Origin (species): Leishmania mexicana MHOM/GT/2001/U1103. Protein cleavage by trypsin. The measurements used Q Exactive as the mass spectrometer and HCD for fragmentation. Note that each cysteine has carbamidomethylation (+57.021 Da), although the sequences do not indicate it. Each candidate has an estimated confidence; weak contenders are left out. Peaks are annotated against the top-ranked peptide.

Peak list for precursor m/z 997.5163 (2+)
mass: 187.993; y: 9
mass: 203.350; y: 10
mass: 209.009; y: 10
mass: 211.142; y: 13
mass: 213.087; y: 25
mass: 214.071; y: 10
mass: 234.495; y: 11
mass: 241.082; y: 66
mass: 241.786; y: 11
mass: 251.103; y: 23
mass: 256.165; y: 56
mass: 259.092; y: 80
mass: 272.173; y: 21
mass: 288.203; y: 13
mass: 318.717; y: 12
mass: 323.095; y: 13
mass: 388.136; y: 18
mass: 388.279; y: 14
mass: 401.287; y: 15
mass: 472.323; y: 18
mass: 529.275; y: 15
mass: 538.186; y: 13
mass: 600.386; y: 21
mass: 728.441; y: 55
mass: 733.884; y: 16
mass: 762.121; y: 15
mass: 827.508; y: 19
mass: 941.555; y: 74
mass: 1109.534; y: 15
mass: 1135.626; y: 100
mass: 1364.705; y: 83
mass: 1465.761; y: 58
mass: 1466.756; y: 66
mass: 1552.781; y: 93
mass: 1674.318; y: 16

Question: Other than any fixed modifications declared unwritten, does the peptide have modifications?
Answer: No reportable modification.

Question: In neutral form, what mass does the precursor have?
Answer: A neutral mass of 1993.018 Da follows from (m/z − 1.00728) × 2.

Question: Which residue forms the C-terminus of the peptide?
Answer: Arginine [R].

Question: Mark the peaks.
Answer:
b3: 256.165
y2: 288.203
y3: 401.287
y4: 472.323
b5: 529.275
y5: 600.386
y6: 728.441
y7: 827.508
y8: 941.555
y10: 1135.626
y13: 1364.705
y14: 1465.761
y14 iso1: 1466.756
y15: 1552.781

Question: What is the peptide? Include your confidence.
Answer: AALWSTGGDGHNVQQALLR (high)

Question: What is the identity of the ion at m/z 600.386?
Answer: Ion y5 is the peak at m/z 600.386: the last 5 residues (QALLR), charge 1+.

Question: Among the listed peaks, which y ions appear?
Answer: y2, y3, y4, y5, y6, y7, y8, y10, y13, y14 and y15.